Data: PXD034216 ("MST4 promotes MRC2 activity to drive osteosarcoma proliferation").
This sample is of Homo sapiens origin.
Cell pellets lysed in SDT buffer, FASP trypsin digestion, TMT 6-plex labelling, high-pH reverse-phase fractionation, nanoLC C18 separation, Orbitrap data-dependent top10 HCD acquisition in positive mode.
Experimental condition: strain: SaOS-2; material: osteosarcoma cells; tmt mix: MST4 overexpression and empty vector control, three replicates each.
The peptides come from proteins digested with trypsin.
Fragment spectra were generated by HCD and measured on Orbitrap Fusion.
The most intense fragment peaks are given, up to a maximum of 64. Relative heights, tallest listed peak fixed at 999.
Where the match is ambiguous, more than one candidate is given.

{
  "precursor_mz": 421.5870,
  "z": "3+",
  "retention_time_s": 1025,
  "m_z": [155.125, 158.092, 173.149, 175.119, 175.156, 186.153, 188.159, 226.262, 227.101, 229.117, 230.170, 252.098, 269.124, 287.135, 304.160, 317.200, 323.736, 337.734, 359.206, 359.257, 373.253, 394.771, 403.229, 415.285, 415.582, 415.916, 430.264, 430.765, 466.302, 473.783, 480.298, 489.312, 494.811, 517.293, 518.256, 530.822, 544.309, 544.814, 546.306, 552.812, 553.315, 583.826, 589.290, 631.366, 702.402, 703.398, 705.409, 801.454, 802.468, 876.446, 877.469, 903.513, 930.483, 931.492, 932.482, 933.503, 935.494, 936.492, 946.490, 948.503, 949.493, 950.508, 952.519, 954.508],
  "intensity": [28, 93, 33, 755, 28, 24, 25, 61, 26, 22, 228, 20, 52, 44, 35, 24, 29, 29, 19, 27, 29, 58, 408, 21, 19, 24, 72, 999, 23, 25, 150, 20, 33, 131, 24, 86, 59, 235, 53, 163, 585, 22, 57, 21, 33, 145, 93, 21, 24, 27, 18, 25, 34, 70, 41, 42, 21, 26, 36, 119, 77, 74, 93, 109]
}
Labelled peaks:
m/z 175.119: y1 +R
m/z 304.160: y2 +E
m/z 403.229: y3 +V
m/z 518.256: y4 +D
m/z 589.290: y5 +A
m/z 473.783: y6 2+ +K(tmt)
m/z 317.200: b1 +(tmt)-S
m/z 337.734: b2 2+ +K(tmt)
m/z 373.253: b3 2+ +A
m/z 430.765: b4 2+ +D
m/z 480.298: b5 2+ +V
m/z 544.814: b6 2+ +E
m/z 158.092: y1-NH3
m/z 287.135: y2-NH3
m/z 415.582: parent-H2O 3+
m/z 415.916: parent-NH3 3+
m/z 229.117: internal VE
m/z 230.170: cleaved tag
Candidate sequences: {"(tmt)-SK(tmt)ADVER": "99%"}
Elemental formula: C48[13C]8H97N13[15N]2O17
Precursor error: -0.3 ppm
Bonds covered: 6 of 6
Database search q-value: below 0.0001
Measured neutral mass: 1261.739 Da
Stretches of unproven order: none